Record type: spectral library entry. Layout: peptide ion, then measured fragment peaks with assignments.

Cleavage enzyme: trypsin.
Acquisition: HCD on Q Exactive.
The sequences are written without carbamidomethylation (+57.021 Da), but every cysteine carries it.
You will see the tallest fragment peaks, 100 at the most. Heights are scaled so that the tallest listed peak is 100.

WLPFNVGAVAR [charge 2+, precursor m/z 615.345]
• 86.097=100 <L/I immonium>
• 87.056=6 <N immonium>
• 101.072=4
• 102.056=11
• 103.392=3
• 106.050=5
• 120.081=16 <F immonium>
• 129.102=7
• 130.065=7
• 132.077=9
• 136.076=14
• 141.066=3
• 143.118=4
• 147.113=3
• 155.081=3
• 157.134=6
• 159.077=5
• 159.092=7 <W immonium>
• 169.097=3
• 170.060=3
• 171.076=3
• 173.129=3
• 175.119=20 <y1>
• 183.149=3 <int LP-CO>
• 185.129=7
• 186.088=3
• 187.071=6
• 187.087=4
• 189.087=5
• 197.129=3
• 198.088=6
• 199.072=4
• 200.143=10
• 201.124=7
• 211.144=3 <int LP>
• 215.139=3
• 217.082=5
• 217.134=17 <int PF-CO>
• 219.134=6
• 223.108=9
• 227.154=3
• 228.134=3 <int VGA>
• 229.118=4
• 233.165=7
• 235.145=7
• 243.109=18
• 245.129=10 <int PF>
• 251.103=8
• 255.150=17
• 259.093=3
• 272.176=48 <a2>
• 283.145=5
• 292.129=4
• 300.158=10
• 322.140=3
• 345.155=3
• 359.172=10 <int PFN>
• 371.194=5
• 387.141=3
• 390.177=17
• 416.264=3 <y4>
• 418.205=4
• 430.247=3
• 442.731=3
• 457.250=5 <y9-NH3^2>
• 458.243=8 <int PFNV>
• 465.762=51 <y9^2>
• 473.284=21 <y5>
• 480.249=7
• 503.261=7
• 504.289=5
• 515.768=12
• 518.288=3
• 522.307=4 <y10^2>
• 531.288=8
• 572.306=5
• 572.352=5 <y6>
• 572.811=5
• 589.328=3
• 607.830=10
• 619.315=3
• 628.380=12
• 630.373=4
• 656.331=3
• 665.343=26
• 686.396=23 <y7>
• 706.354=4
• 713.301=3
• 717.390=4
• 721.885=10
• 788.414=3
• 829.915=3
• 833.464=13 <y8>
• 871.407=4
• 888.459=3
• 924.455=3
• 930.515=70 <y9>
• 959.483=7
• 1030.532=8
• 1031.521=6
Assignment confidence: high, 99%

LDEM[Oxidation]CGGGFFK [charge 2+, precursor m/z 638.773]
• 96.872=13
• 101.071=16
• 102.055=14 <E immonium>
• 104.053=19 <M immonium>
• 120.081=35 <F immonium>
• 127.087=53
• 129.102=26 <y1-H2O>
• 130.087=17 <y1-NH3>
• 133.043=38 <C(cam) immonium>
• 136.076=34
• 141.102=11
• 143.118=25
• 147.113=49 <y1>
• 157.134=11
• 169.097=14
• 171.112=16
• 175.090=60
• 175.119=22
• 183.113=17
• 185.165=15
• 195.076=8
• 201.123=38 <a2>
• 203.085=36
• 206.100=8
• 207.113=38
• 208.113=9
• 213.160=7
• 216.098=11
• 229.118=48 <b2>
• 235.108=9
• 242.150=9
• 244.093=12
• 245.076=11
• 246.156=8
• 251.121=77
• 259.074=15
• 260.106=40
• 262.140=10
• 277.086=10
• 279.116=100
• 294.181=26 <y2>
• 296.197=9
• 316.165=9
• 318.181=11
• 345.197=16
• 357.177=15
• 358.160=24 <b3>
• 359.240=24
• 375.225=12
• 378.185=37
• 386.676=7 <y7^2>
• 392.111=7 <int DEM[Oxidation]>
• 395.140=7
• 449.220=7
• 460.191=16 <y8^2>
• 474.269=14
• 498.268=8 <y4>
• 516.283=11
• 516.784=12
• 525.280=8
• 542.305=74
• 545.305=11
• 546.305=17
• 555.291=13 <y5>
• 564.224=10
• 608.780=5
• 612.313=43 <y6>
• 617.337=17
• 630.286=9
• 635.288=8
• 641.372=42
• 692.375=18
• 703.356=10
• 716.401=10
• 755.318=7 <y7-NH3>
• 756.401=41
• 772.343=64 <y7>
• 793.416=12
• 818.390=18
• 827.436=46
• 855.377=11 <y8-CH4SO>
• 863.414=23
• 864.463=11
• 880.454=21
• 898.476=70
• 905.424=61
• 906.414=10
• 919.379=25 <y8>
• 984.420=11 <y9-CH4SO>
• 997.538=34
• 1018.500=12
• 1031.558=12
• 1032.565=16
• 1040.482=12
• 1041.484=13
• 1048.421=18 <y9>
• 1075.529=75
• 1099.445=11 <y10-CH4SO>
• 1100.436=7
• 1163.448=27 <y10>
Assignment confidence: high, 99%

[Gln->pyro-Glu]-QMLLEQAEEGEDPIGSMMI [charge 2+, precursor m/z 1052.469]
• 175.119=6
• 183.150=12 <int PI-CO>
• 187.091=4
• 211.144=7 <int PI>
• 215.139=7 <int LE-CO>
• 219.080=7 <int SM>
• 227.176=4 <int LL>
• 235.093=12 <int MM-CO>
• 240.098=7
• 243.134=40 <int LE>
• 258.087=13
• 263.089=13 <int MM>
• 263.142=72 <y2>
• 268.165=10 <int PIG>
• 276.102=21 <int GSM>
• 311.136=9 <int EQA-H2O>
• 312.119=4
• 326.172=3 <int DPI>
• 328.169=10 <a3>
• 329.145=20 <int EQA>
• 331.145=12
• 337.187=13
• 353.182=6 <int LEQ-H2O>
• 355.198=7 <int PIGS>
• 356.164=70 <b3>
• 356.217=14 <int LLE>
• 371.192=17 <int LEQ>
• 379.147=3
• 393.214=4
• 394.184=7 <y3>
• 407.142=19 <int GSMM>
• 440.178=10
• 441.162=7
• 441.254=44 <a4>
• 452.214=6
• 458.188=22 <int EQAE>
• 468.227=9
• 469.248=84 <b4>
• 484.277=4 <int LLEQ>
• 486.237=7 <int PIGSM>
• 492.282=7
• 512.235=3
• 520.226=4 <y5-H2O>
• 525.263=3
• 538.233=4 <y5>
• 571.279=3
• 583.256=7
• 587.231=7
• 598.291=70 <b5>
• 600.286=7
• 601.266=8
• 615.316=8
• 617.280=4 <int PIGSMM>
• 631.221=6
• 638.273=3
• 641.277=8
• 644.251=8
• 656.294=7
• 708.336=3 <b6-H2O>
• 709.339=4
• 726.351=32 <b6>
• 730.361=3 <y7-H2O>
• 732.306=8
• 741.277=6
• 746.385=3
• 748.375=39 <y7>
• 759.286=10
• 766.383=4
• 767.316=3
• 769.322=6
• 770.320=8
• 773.294=3
• 779.369=11 <b7-H2O>
• 785.334=6
• 787.331=9
• 797.386=100 <b7>
• 841.361=7
• 863.393=11 <y8>
• 864.412=3
• 881.409=3
• 888.322=7
• 898.366=11
• 916.374=4
• 918.373=11
• 926.426=22 <b8>
• 969.409=4
• 978.465=21
• 1045.419=4
• 1049.466=7 <y10>
• 1055.474=10 <b9>
• 1095.463=3 <b10-NH3>
• 1098.463=7
• 1104.574=4
• 1150.542=3
• 1228.071=10
• 1241.539=6 <b11>
• 1277.620=12
• 1327.146=4
• 1378.621=4
• 1612.848=3
Assignment confidence: high, 99%